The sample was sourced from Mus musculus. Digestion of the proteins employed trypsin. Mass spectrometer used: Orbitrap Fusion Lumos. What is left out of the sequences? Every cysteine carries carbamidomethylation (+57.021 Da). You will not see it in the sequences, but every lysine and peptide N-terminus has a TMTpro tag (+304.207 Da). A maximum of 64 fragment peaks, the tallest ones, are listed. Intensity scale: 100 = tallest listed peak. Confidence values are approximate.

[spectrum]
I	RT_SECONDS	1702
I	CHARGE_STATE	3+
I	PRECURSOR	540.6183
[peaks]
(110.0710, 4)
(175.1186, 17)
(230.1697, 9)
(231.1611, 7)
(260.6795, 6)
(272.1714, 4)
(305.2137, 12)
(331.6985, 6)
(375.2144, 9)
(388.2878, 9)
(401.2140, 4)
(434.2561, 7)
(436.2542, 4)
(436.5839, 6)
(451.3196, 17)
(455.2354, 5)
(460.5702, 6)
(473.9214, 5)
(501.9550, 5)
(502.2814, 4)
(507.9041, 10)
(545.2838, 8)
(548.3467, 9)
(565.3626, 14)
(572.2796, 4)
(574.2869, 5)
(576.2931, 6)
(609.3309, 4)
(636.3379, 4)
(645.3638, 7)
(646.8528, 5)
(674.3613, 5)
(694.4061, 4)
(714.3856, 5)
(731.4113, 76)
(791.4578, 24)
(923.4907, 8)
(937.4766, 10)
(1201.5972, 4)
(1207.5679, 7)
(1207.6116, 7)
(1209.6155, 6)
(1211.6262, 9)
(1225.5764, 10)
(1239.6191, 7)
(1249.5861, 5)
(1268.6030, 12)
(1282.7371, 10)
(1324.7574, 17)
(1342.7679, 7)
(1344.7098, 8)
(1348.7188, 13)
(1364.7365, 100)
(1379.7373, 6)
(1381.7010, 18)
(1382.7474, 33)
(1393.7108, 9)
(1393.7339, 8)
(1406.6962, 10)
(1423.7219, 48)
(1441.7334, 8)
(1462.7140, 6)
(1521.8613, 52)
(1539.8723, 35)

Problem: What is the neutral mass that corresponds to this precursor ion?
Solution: Applying (m/z − 1.00728) × 3 yields 1618.833 Da.

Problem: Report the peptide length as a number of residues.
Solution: Peptide length = 8 residues.

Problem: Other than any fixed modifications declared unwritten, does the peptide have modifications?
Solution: Yes. To report: phosphorylation on S4.

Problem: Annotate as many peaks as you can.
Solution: 451.3196 y1+ +K, 565.3626 y2+ +N, 694.4061 y3+ +E, 791.4578 y4+ +P, 231.1611 b1++ +R, 548.3467 b2+ +S, 331.6985 b3++ +N, 645.3638 b3-NH3+, 731.4113 b4-H3PO4+, 305.2137 tag ion

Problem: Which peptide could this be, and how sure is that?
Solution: RSNS[Phospho]PENK
Match confidence: 0.99

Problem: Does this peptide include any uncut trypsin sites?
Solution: 1: after R1.

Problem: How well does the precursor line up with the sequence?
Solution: Compared with the calculated m/z (540.6181), the error amounts to +0.3 ppm.

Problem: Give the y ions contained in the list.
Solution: y1, y2, y3 and y4.

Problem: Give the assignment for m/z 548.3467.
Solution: m/z 548.3467 is assigned as b2+, that is, the first 2 residues (RS), charge 1+.